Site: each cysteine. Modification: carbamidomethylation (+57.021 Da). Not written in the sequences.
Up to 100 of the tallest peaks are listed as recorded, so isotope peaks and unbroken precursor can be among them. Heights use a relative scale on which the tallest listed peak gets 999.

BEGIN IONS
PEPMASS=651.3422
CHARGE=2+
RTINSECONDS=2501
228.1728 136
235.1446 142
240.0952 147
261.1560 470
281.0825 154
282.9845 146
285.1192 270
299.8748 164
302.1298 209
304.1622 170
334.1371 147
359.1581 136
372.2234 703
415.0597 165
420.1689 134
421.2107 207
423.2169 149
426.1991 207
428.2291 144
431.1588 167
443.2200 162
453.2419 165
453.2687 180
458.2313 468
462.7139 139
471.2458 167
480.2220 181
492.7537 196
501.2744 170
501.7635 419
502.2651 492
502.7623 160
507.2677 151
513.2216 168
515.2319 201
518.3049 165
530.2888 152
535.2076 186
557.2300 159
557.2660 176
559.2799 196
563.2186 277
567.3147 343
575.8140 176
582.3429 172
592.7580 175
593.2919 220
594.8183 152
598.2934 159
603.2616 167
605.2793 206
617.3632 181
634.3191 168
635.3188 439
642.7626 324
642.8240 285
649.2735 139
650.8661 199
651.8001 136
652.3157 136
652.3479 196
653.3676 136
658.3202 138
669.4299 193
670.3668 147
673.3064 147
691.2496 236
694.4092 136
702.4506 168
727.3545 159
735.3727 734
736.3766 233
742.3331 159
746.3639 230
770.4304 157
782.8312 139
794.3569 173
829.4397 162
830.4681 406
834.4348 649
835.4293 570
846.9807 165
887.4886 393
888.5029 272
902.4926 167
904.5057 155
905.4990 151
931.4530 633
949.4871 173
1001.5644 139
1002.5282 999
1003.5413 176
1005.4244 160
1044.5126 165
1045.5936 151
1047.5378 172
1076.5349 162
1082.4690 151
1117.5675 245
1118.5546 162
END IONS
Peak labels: y4+ 372.2234; y9++ 453.2419; y10-H2O++ 492.7537; y10++ 501.7635; y5-NH3+ 502.2651; y11++ 559.2799; b6+ 567.3147; y6+ 634.3191; precursor-NH3++ 642.8240; y7+ 735.3727; y7+ isotope 736.3766; y8+ 834.4348; y10+ 1002.5282; y11+ 1117.5675
Candidate: LADPAVTDFPAGK
Conf.: very strong, 99%
Modified residues: none
Chemical formula: C59H92N14O19
Calculated monoisotopic mass: 1300.6663 Da
Precursor mass error: +2.7 ppm
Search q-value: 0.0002
Source protein: Zinc finger protein 346 (ZNF346, Q9UL40)
Location: 225-237
Neutral mass: 1300.670 Da

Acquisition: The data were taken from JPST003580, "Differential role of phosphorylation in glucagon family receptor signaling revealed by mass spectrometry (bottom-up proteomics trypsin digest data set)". Organism(s): Homo sapiens. Sample details: strain: FreeStyle 293-F; material: cells; treatment: biotinylated GCGR antagonist; dose: 1 µM; time: 10 min. Peptides were produced with trypsin as the protease.